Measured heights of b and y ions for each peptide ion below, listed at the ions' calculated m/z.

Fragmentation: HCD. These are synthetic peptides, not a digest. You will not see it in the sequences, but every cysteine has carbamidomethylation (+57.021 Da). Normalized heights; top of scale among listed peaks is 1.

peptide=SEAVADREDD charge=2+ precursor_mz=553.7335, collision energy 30
peak 134.045 / 0.03 [y1]
peak 217.082 / 0.86 [b2]
peak 249.072 / 0.03 [y2]
peak 288.119 / 0.76 [b3]
peak 387.187 / 0.10 [b4]
peak 410.178 / 0.03 [y7²⁺]
peak 445.696 / 0.02 [y8²⁺]
peak 458.225 / 0.01 [b5]
peak 534.215 / 0.07 [y4]
peak 649.242 / 0.20 [y5]
peak 720.279 / 1.00 [y6]
peak 729.353 / 0.01 [b7]
peak 819.348 / 0.41 [y7]
peak 858.395 / 0.02 [b8]
peak 890.385 / 0.72 [y8]

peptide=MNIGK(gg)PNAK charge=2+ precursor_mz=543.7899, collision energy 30
peak 147.113 / 0.10 [y1]
peak 218.150 / 0.05 [y2]
peak 246.091 / 0.97 [b2]
peak 332.193 / 0.02 [y3]
peak 359.175 / 0.09 [b3]
peak 364.706 / 0.03 [y6²⁺]
peak 416.196 / 0.02 [b4]
peak 421.248 / 0.17 [y7²⁺]
peak 429.246 / 0.85 [y4]
peak 478.270 / 0.09 [y8²⁺]
peak 658.334 / 0.07 [b5]
peak 671.383 / 0.15 [y5]
peak 728.405 / 1.00 [y6]
peak 841.489 / 0.52 [y7]
peak 940.467 / 0.02 [b8]
peak 955.532 / 0.18 [y8]

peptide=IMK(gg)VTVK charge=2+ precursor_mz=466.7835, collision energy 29
peak 147.113 / 0.21 [y1]
peak 245.132 / 0.10 [b2]
peak 246.181 / 0.10 [y2]
peak 344.721 / 0.02 [y5²⁺]
peak 347.229 / 0.21 [y3]
peak 410.241 / 0.21 [y6²⁺]
peak 446.297 / 0.22 [y4]
peak 487.270 / 0.09 [b3]
peak 586.338 / 0.02 [b4]
peak 687.386 / 0.05 [b5]
peak 688.435 / 1.00 [y5]
peak 786.454 / 0.02 [b6]
peak 819.476 / 0.98 [y6]

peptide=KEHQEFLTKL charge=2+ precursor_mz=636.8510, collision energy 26
peak 258.145 / 0.09 [b2]
peak 260.197 / 0.43 [y2]
peak 361.245 / 0.21 [y3]
peak 395.204 / 0.10 [b3]
peak 400.190 / 0.05 [b6²⁺]
peak 456.732 / 0.07 [b7²⁺]
peak 474.329 / 0.08 [y4]
peak 507.256 / 0.21 [b8²⁺]
peak 508.282 / 0.37 [y8²⁺]
peak 523.262 / 0.08 [b4]
peak 571.304 / 1.00 [b9²⁺]
peak 572.803 / 0.15 [y9²⁺]
peak 621.397 / 0.14 [y5]
peak 652.305 / 0.14 [b5]
peak 750.440 / 0.09 [y6]
peak 799.373 / 0.15 [b6]
peak 878.498 / 0.16 [y7]
peak 912.457 / 0.63 [b7]
peak 1013.505 / 0.98 [b8]
peak 1015.557 / 0.30 [y8]
peak 1144.600 / 0.18 [y9]

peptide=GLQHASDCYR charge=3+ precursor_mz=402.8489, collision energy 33
peak 171.113 / 0.13 [b2]
peak 175.119 / 0.19 [y1]
peak 338.182 / 0.20 [y2]
peak 436.230 / 0.02 [b4]
peak 454.688 / 0.21 [y7²⁺]
peak 498.213 / 0.53 [y3]
peak 507.267 / 0.02 [b5]
peak 613.240 / 0.25 [y4]
peak 700.272 / 0.57 [y5]
peak 771.309 / 1.00 [y6]
peak 908.368 / 0.04 [y7]

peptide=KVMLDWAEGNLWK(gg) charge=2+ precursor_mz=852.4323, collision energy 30
peak 228.171 / 0.03 [b2]
peak 261.156 / 1.00 [y1]
peak 359.211 / 0.05 [b3]
peak 447.235 / 0.62 [y2]
peak 472.295 / 0.06 [b4]
peak 560.319 / 0.09 [y3]
peak 587.322 / 0.12 [b5]
peak 629.318 / 0.03 [b11²⁺]
peak 674.362 / 0.02 [y4]
peak 731.383 / 0.09 [y5]
peak 773.401 / 0.10 [b6]
peak 844.439 / 0.16 [b7]
peak 860.426 / 0.07 [y6]
peak 931.463 / 0.07 [y7]
peak 973.481 / 0.09 [b8]
peak 1030.503 / 0.08 [b9]
peak 1117.542 / 0.06 [y8]
peak 1144.546 / 0.15 [b10]
peak 1232.569 / 0.06 [y9]
peak 1257.630 / 0.25 [b11]
peak 1443.709 / 0.13 [b12]

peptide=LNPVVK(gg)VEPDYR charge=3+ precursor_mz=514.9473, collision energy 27
peak 175.119 / 0.02 [y1]
peak 228.134 / 0.35 [b2]
peak 275.635 / 0.10 [y4²⁺]
peak 325.187 / 0.03 [b3]
peak 338.182 / 0.37 [y2]
peak 424.255 / 0.03 [b4]
peak 453.209 / 0.02 [y3]
peak 510.759 / 0.06 [y7²⁺]
peak 523.324 / 0.03 [b5]
peak 550.262 / 0.51 [y4]
peak 560.293 / 0.14 [y8²⁺]
peak 609.828 / 0.03 [y9²⁺]
peak 658.354 / 1.00 [y10²⁺]
peak 679.305 / 0.20 [y5]
peak 715.375 / 0.05 [y11²⁺]
peak 765.462 / 0.01 [b6]
peak 778.373 / 0.16 [y6]
peak 1020.511 / 0.08 [y7]
peak 1119.579 / 0.06 [y8]

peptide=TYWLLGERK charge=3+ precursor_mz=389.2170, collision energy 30
peak 147.113 / 0.05 [y1]
peak 265.118 / 0.07 [b2]
peak 301.685 / 0.06 [y5²⁺]
peak 303.214 / 0.06 [y2]
peak 358.227 / 0.06 [y6²⁺]
peak 432.257 / 0.04 [y3]
peak 451.198 / 0.06 [b3]
peak 451.266 / 0.11 [y7²⁺]
peak 489.278 / 0.59 [y4]
peak 532.798 / 0.05 [y8²⁺]
peak 602.362 / 1.00 [y5]
peak 715.446 / 0.51 [y6]
peak 901.525 / 0.05 [y7]